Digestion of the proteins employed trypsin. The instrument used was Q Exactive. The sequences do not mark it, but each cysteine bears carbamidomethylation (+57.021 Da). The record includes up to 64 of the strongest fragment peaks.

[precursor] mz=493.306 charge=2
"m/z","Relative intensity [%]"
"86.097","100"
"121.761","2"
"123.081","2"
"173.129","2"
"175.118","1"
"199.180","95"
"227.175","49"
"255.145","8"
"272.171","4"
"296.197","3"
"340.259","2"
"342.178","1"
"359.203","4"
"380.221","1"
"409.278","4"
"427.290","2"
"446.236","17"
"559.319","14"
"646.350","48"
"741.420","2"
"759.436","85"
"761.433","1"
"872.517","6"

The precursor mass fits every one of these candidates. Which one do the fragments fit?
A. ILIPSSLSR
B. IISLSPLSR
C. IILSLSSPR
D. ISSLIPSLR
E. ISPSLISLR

C - IILSLSSPR. The matched b and y ions number 7 for A, 7 for B, 12 for C, 2 for D and 2 for E.

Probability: 0.99
What each peak is:
- imm L/I, 86.097
- a2, 199.180
- y7, 759.436
- b2, 227.175
- y6, 646.350
- y4, 446.236
- y5, 559.319
- y2-NH3, 255.145
- y8, 872.517
- y3, 359.203
- b4-H2O, 409.278
- y2, 272.171
- b3, 340.259
- y7-H2O, 741.420
- b4, 427.290
- y1, 175.118
- y7++, 380.221
- y3-NH3, 342.178